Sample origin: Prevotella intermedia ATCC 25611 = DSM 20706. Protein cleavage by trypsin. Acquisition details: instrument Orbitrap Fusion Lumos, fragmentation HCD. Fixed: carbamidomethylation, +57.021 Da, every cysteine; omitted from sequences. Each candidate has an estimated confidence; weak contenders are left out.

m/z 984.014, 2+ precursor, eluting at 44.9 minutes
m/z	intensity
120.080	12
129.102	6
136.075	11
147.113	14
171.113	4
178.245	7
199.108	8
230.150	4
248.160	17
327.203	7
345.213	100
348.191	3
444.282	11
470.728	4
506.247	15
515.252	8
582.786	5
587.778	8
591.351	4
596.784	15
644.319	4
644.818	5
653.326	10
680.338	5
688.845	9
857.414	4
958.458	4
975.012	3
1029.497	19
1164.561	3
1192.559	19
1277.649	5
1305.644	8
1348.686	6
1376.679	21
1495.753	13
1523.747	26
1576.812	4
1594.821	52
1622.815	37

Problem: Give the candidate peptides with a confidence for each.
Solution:
#1 EREGGNTLTAYLAFVPTK - firm, 98%

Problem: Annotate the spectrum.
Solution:
- 120.080: imm. F
- 129.102: y1-H2O+
- 136.075: imm. Y
- 147.113: y1+
- 171.113: int(PT-CO)
- 199.108: int(PT)
- 230.150: y2-H2O+
- 248.160: y2+
- 327.203: y3-H2O+
- 345.213: y3+
- 348.191: int(AYL)
- 444.282: y4+
- 470.728: b9-H2O++
- 506.247: b10-H2O++
- 515.252: b10++
- 587.778: b11-H2O++
- 591.351: y5+
- 596.784: b11++
- 644.319: b12-H2O++
- 644.818: b12-NH3++
- 653.326: b12++
- 680.338: b13-NH3++
- 688.845: b13++
- 857.414: b8+
- 958.458: b9+
- 975.012: precursor-H2O++
- 1029.497: b10+
- 1164.561: a11+
- 1192.559: b11+
- 1277.649: a12+
- 1305.644: b12+
- 1348.686: a13+
- 1376.679: b13+
- 1495.753: a14+
- 1523.747: b14+
- 1594.821: a15+
- 1622.815: b15+

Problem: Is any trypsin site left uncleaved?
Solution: 1 found, after R2.

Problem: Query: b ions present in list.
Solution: b8, b9, b10, b11, b12, b13, b14 and b15.